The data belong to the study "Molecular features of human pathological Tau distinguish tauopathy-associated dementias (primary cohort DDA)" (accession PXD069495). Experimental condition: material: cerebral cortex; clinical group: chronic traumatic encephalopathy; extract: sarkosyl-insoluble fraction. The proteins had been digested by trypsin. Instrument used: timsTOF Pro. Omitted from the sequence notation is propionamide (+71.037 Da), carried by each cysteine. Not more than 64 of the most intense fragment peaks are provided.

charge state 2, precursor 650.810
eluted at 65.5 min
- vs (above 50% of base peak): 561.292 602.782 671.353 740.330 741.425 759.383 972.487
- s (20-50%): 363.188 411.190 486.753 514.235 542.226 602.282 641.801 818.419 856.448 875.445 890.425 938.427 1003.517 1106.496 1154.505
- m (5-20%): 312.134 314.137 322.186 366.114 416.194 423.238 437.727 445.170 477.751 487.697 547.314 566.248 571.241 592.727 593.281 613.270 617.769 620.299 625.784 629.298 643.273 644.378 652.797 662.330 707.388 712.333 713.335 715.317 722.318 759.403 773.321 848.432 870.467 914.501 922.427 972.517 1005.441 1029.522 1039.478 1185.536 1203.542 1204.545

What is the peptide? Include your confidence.
PPTDMPTPTTDK
Assignment confidence: 0.99
Not ruled out: -

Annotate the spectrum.
ion	m/z
y5	561.292
y11++ isotope	602.782
y7	759.383
b7	740.330
y11++	602.282
y8	890.425
y3	363.188
b11	1154.505
b9	938.427
precursor-H2O++	641.801
b4	411.190
b5	542.226
a5	514.235
y10	1106.496
int. PTD	314.137
y11 isotope	1204.545
y11	1203.542
y6	662.330
y11-H2O	1185.536
b7-H2O	722.318
y9	1005.441
b10	1039.478
y11-H2O++	593.281
int. PTDMPT	643.273
a7	712.333

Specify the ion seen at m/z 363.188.
The peak at m/z 363.188 comes from y3, that is, the last 3 residues (TDK), charge 1+.